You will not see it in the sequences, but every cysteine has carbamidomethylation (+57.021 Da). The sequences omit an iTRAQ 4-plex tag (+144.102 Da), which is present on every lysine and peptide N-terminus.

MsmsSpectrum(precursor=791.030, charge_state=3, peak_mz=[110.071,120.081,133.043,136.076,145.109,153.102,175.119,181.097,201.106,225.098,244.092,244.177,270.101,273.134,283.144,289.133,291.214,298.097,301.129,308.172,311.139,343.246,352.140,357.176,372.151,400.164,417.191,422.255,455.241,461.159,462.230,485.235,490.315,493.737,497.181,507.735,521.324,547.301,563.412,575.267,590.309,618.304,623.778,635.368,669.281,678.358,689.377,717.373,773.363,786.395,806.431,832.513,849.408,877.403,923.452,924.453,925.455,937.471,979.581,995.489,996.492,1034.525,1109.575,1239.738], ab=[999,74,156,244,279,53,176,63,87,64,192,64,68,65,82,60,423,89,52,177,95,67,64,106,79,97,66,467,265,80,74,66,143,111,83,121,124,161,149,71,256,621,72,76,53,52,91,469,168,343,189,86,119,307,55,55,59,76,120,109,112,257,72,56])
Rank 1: YFYVCHYCPMGNNVMK
Assignment confidence: 99%
Bonds covered: 13 of 15; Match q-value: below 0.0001; Taxon: Mus musculus; Precursor neutral mass: 2370.068 Da; Residues the ladder does not order: Y7-C8, G11-N12
Marked peaks:
m/z 110.071: imm H
m/z 618.304: b3
m/z 717.373: b4
m/z 422.255: y2
m/z 291.214: y1
m/z 877.403: b5
m/z 145.109: cleaved tag
m/z 455.241: b2
m/z 1034.525: y8
m/z 590.309: a3
m/z 136.076: imm Y
m/z 806.431: y6
m/z 308.172: b1
m/z 133.043: imm C(cam)
m/z 521.324: y3
m/z 507.735: b6²⁺
m/z 849.408: a5
m/z 400.164: int(PMGN)
m/z 311.139: int(FY)
m/z 689.377: a4
m/z 298.097: int(CH)
m/z 283.144: int(FY-CO)
m/z 461.159: int(CHY)
m/z 635.368: y4
m/z 937.471: y7
m/z 120.081: imm F
m/z 270.101: int(CH-CO)
m/z 273.134: int(HY-CO)
m/z 669.281: b8²⁺
m/z 301.129: int(HY)

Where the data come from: The sample originates from Mus musculus. Conditions of this sample: material: sperm; itraq mix: Cmtm4 knockout and wild type. Enzyme: trypsin. The data come from Q Exactive.